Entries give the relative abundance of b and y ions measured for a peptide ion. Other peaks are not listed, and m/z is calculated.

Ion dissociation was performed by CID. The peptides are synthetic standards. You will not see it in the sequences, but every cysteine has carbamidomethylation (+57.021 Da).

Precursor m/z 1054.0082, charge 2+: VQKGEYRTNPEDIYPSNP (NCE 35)
414.198 18 y4+
542.293 2 b5+
577.262 10 y5+
690.346 4 y6+
709.339 1 b12++
765.881 2 b13++
847.886 17 y14++
861.458 3 b7+
895.939 5 b15++
939.455 11 b16++
940.445 9 y16++
962.505 3 b8+
996.477 100 b17++
1004.474 1 y17++
1031.468 8 y9+
1076.548 12 b9+
1173.601 1 b10+
1302.644 6 b11+
1402.660 2 y12+
1417.671 27 b12+
1530.755 26 b13+
1565.723 4 y13+
1693.818 46 b14+
1694.766 30 y14+
1751.787 3 y15+

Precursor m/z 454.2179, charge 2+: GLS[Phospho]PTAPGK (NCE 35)
147.113 6 y1+
171.113 22 b2+
186.616 3 y4++
204.134 5 y2+
285.666 10 y6++
301.187 92 y3+
338.111 72 b3+
369.165 20 y7++
372.224 19 y4+
425.707 20 y8++
435.164 11 b4+
473.272 6 y5+
536.212 3 b5+
570.325 100 y6+
607.249 21 b6+
704.302 3 b7+
737.323 54 y7+
761.323 3 b8+

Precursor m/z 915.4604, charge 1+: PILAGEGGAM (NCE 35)
324.228 5 b3+
335.138 2 y4+
395.265 10 b4+
452.287 8 b5+
464.181 2 y5+
521.202 18 y6+
581.329 40 b6+
592.240 32 y7+
638.351 13 b7+
695.372 21 b8+
705.324 38 y8+
766.409 100 b9+
818.408 1 y9+